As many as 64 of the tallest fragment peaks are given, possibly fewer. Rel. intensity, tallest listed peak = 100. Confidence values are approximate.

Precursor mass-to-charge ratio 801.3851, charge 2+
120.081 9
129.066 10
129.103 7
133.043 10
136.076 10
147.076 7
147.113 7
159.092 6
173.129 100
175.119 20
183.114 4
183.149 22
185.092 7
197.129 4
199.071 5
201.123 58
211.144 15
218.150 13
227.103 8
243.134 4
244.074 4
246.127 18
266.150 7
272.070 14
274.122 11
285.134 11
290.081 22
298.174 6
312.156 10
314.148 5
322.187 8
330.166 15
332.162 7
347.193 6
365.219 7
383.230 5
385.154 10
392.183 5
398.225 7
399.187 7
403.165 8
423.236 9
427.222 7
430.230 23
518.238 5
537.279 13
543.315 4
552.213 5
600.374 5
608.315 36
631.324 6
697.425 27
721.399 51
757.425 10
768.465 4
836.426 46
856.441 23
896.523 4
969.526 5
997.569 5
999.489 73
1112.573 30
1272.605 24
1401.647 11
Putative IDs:
1) SLEC[Carbamidomethyl]LYDIANTFR | 0.99
Molecular formula: C70H108N18O23S
Calculated mass: 1600.7555 Da
Observed mass: 1600.756 Da
Fragment assignments:
120.081 9 imm F
129.066 10 unknown
129.103 7 unknown
133.043 10 imm C(cam)
136.076 10 imm Y
147.076 7 unknown
147.113 7 unknown
159.092 6 unknown
173.129 100 a2
175.119 20 y1
183.114 4 b2-H2O
183.149 22 unknown
185.092 7 unknown
197.129 4 unknown
199.071 5 unknown
201.123 58 b2
211.144 15 unknown
218.150 13 unknown
227.103 8 unknown
243.134 4 LE internal
244.074 4 unknown
246.127 18 C[Carbamidomethyl]L-CO internal
266.150 7 unknown
272.070 14 EC[Carbamidomethyl]-H2O internal
274.122 11 C[Carbamidomethyl]L internal
285.134 11 unknown
290.081 22 EC[Carbamidomethyl] internal
298.174 6 unknown
312.156 10 b3-H2O
314.148 5 unknown
322.187 8 y2
330.166 15 b3
332.162 7 unknown
347.193 6 unknown
365.219 7 unknown
383.230 5 unknown
385.154 10 LEC[Carbamidomethyl]-H2O internal
392.183 5 LYD internal
398.225 7 unknown
399.187 7 unknown
403.165 8 LEC[Carbamidomethyl] internal
423.236 9 y3
427.222 7 unknown
430.230 23 unknown
518.238 5 unknown
537.279 13 y4
543.315 4 unknown
552.213 5 C[Carbamidomethyl]LYD internal
600.374 5 unknown
608.315 36 y5
631.324 6 unknown
697.425 27 unknown
721.399 51 y6
757.425 10 unknown
768.465 4 unknown
836.426 46 y7
856.441 23 unknown
896.523 4 unknown
969.526 5 unknown
997.569 5 unknown
999.489 73 y8
1112.573 30 y9
1272.605 24 y10
1401.647 11 y11

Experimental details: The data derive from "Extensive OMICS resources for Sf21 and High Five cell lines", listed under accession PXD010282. Species in the dataset: Spodoptera frugiperda and Trichoplusia ni. Digestion: trypsin. Fragment m/z values are singly charged equivalents where a charge could be assigned, and as recorded otherwise.